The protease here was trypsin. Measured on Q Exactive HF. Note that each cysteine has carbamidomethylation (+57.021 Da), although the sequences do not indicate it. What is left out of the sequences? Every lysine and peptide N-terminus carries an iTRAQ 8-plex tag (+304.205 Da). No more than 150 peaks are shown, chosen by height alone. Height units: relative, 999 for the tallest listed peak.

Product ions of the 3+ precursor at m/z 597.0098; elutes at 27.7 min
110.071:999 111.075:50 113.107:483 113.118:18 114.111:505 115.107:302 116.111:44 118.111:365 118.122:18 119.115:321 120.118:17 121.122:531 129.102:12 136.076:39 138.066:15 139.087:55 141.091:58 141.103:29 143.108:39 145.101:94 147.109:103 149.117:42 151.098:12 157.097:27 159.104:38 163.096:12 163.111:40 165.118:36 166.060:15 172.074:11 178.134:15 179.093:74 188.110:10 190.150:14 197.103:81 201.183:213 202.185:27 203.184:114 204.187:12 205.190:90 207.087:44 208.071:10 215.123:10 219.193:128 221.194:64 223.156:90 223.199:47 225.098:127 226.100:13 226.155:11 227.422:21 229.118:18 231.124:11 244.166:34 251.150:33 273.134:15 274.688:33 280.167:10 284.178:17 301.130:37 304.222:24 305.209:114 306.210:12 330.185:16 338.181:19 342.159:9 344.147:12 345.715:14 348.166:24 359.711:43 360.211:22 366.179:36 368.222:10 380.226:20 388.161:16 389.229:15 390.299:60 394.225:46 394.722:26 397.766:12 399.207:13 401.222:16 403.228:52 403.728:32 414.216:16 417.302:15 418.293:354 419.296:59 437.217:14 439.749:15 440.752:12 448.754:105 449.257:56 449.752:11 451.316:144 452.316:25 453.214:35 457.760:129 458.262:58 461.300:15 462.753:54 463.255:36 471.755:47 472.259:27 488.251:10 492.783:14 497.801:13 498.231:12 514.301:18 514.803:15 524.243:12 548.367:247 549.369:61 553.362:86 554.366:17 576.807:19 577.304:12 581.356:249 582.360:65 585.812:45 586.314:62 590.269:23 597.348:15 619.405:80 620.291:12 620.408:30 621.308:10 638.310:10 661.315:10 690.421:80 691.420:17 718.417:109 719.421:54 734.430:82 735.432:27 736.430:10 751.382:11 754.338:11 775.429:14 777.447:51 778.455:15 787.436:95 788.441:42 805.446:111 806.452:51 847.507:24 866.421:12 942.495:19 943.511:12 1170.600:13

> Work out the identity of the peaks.
110.07 = imm(H); 111.08 = imm(H) iso1; 113.11 = tag reporter; 113.12 = tag reporter; 114.11 = tag reporter; 115.11 = tag reporter; 116.11 = tag reporter; 118.11 = tag reporter; 118.12 = tag reporter; 119.12 = tag reporter; 120.12 = tag reporter; 121.12 = tag reporter; 136.08 = imm(Y); 197.10 = int(HS-CO); 207.09 = int(HS-H2O); 223.16 = int(HI-CO); 225.10 = int(HS); 226.10 = int(HS) iso1; 229.12 = int(ID); 251.15 = int(HI); 273.13 = int(YH-CO); 274.69 = y2^2+; 301.13 = int(YH); 305.21 = tag ion; 306.21 = tag ion iso1; 338.18 = int(SHI); 359.71 = b3^2+; 360.21 = b3^2+ iso1; 388.16 = int(YHS); 390.30 = a1; 394.23 = b4-H2O^2+; 403.23 = b4^2+; 403.73 = b4^2+ iso1; 418.29 = b1; 419.30 = b1 iso1; 451.32 = y1; 452.32 = y1 iso1; 462.75 = b5-H2O^2+; 463.26 = b5-H2O^2+ iso1; 471.76 = b5^2+; 472.26 = b5^2+ iso1; 492.78 = y6^2+; 548.37 = y2; 549.37 = y2 iso1; 553.36 = a2; 554.37 = a2 iso1; 576.81 = b7-H2O^2+; 577.30 = b7-H2O^2+ iso1; 581.36 = b2; 582.36 = b2 iso1; 585.81 = b7^2+; 586.31 = b7^2+ iso1; 619.41 = y3; 620.41 = y3 iso1; 690.42 = a3; 691.42 = a3 iso1; 718.42 = b3; 719.42 = b3 iso1; 734.43 = y4; 735.43 = y4 iso1; 736.43 = y4 iso2; 777.45 = a4; 778.46 = a4 iso1; 787.44 = b4-H2O; 788.44 = b4-H2O iso1; 805.45 = b4; 806.45 = b4 iso1; 847.51 = y5; 942.50 = b5; 1170.60 = b7

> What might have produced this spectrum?
IYHSHIDAPK 0.99

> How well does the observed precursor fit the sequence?
Taking 597.0121 as the calculated m/z, the error equals -3.8 ppm.